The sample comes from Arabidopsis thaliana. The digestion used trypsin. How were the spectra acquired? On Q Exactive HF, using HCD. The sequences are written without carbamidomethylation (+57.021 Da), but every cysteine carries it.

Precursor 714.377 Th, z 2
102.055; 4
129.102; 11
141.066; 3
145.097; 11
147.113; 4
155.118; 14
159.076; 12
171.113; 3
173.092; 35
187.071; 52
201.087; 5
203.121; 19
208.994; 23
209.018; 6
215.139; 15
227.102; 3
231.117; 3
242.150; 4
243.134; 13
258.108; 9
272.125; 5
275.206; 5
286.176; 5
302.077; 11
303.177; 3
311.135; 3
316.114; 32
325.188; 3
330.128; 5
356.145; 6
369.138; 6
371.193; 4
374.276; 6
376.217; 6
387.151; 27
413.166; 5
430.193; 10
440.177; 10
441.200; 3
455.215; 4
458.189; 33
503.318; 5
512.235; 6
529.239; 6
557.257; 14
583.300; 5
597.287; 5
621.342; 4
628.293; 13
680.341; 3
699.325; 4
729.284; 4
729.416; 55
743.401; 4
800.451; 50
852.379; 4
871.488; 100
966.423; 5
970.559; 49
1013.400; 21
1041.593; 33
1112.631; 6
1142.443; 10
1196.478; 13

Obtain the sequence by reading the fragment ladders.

Precursor (2+) at m/z 714.377: neutral mass 1426.739 Da.

Stepping through the y ions from the C-terminus, beginning from water plus a proton (19.018):
y1 147.113: +128.095 = K
y2 275.206: +128.093 = K
y3 374.276: +99.070 = V
y4 503.318: +129.042 = E
y6 729.416: +226.098 = a gap that may be E + P (this step gives no order)
y7 800.451: +71.035 = A
y8 871.488: +71.037 = A
y9 970.559: +99.071 = V
y10 1041.593: +71.034 = A
y11 1112.631: +71.038 = A
End of the y ladder to MH+: 315.12 = a gap that may be E + W (this step gives no order)

With a proton (1.007) as the starting point, the b ladder from the N-terminus reads:
b(n) 187.071: +186.064 = a gap that may be W, or A + D, or E + G (this step gives no order)
b(n) 316.114: +129.043 = E
b(n) 387.151: +71.037 = A
b(n) 458.189: +71.038 = A
b(n) 557.257: +99.068 = V
b(n) 628.293: +71.036 = A
b(n) 699.325: +71.032 = A

What the steps support is (186.064 Da)EAAVAA(226.098 Da)EVKK; they leave the rest open.

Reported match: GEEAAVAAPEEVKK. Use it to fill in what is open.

GE accounts for the 186.064 gap (calc. 186.064).
PE accounts for the 226.098 gap (calc. 226.095).
Whole peptide: calculated 1426.730 Da, measured 1426.739.

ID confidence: 99%
Interpreted peaks:
| m/z | ion |
|---|---|
| 102.055 | Imm-E |
| 129.102 | y1-H2O |
| 147.113 | y1 |
| 159.076 | a2 |
| 171.113 | int(AV) |
| 173.092 | int(EA-CO) |
| 187.071 | b2 |
| 201.087 | int(EA) |
| 227.102 | int(PE) |
| 242.150 | int(AAV) |
| 272.125 | int(EAA) |
| 275.206 | y2 |
| 316.114 | b3 |
| 330.128 | int(EEA) |
| 356.145 | int(PEE) |
| 369.138 | b4-H2O |
| 371.193 | int(EAAV) |
| 374.276 | y3 |
| 387.151 | b4 |
| 430.193 | a5 |
| 440.177 | b5-H2O |
| 455.215 | int(PEEV) |
| 458.189 | b5 |
| 503.318 | y4 |
| 557.257 | b6 |
| 621.342 | y12^2+ |
| 628.293 | b7 |
| 699.325 | b8 |
| 729.416 | y6 |
| 800.451 | y7 |
| 871.488 | y8 |
| 970.559 | y9 |
| 1041.593 | y10 |
| 1112.631 | y11 |